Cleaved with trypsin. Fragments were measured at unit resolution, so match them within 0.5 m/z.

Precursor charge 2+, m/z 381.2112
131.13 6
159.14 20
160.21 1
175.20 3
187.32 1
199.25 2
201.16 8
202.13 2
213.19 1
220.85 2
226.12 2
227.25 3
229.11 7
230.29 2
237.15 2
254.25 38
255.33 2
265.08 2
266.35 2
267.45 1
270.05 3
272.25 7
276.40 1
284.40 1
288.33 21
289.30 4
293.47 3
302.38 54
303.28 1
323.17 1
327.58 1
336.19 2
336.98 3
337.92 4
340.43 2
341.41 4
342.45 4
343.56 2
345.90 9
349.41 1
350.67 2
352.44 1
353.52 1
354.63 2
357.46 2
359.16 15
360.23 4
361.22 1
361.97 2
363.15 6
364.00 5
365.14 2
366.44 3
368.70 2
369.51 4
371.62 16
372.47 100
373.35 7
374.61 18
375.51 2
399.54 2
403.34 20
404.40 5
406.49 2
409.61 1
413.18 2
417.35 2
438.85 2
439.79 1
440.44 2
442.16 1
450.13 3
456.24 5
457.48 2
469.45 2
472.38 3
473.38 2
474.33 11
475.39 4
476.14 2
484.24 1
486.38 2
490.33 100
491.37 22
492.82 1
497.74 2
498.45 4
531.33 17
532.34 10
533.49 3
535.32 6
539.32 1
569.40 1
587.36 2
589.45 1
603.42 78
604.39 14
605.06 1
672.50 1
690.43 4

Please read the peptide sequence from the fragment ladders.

In neutral form, the 2+ precursor at m/z 381.2112 has a mass of 760.408 Da.

y ladder (C-terminus first), start = water + proton (19.018):
y1 175.20: +156.18 = R
y2 288.33: +113.13 = L/I
y3 403.34: +115.01 = D
y4 490.33: +86.99 = S
y5 603.42: +113.09 = L/I
y6 690.43: +87.01 = S
Last y -> MH+ (whole peptide): 70.99 = A

Reading the b ions from the N-terminus, with a proton (1.007) as the start:
b2 159.14: +158.13 = maybe A + S, or G + T; order not shown
b3 272.25: +113.11 = L/I
b4 359.16: +86.91 = S
b5 474.33: +115.17 = D
Final b -> MH+ less water: 269.07 = maybe L/I + R; order not shown

Matched to ASISDLR, 760.408 Da calc. The mass differences alone cannot distinguish L from I.

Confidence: 99%
Annotation: 175.20 y1 +R, 288.33 y2 +L, 403.34 y3 +D, 490.33 y4 +S, 603.42 y5 +I, 302.38 y5²⁺, 690.43 y6 +S, 345.90 y6²⁺, 159.14 b2 +AS, 272.25 b3 +I, 359.16 b4 +S, 474.33 b5 +D, 472.38 y4-H2O, 254.25 b3-H2O, 456.24 b5-H2O, 131.13 a2, 372.47 precursor-H2O²⁺, 360.23 b4 13C, 404.40 y3 13C, 475.39 b5 13C, 491.37 y4 13C, 604.39 y5 13C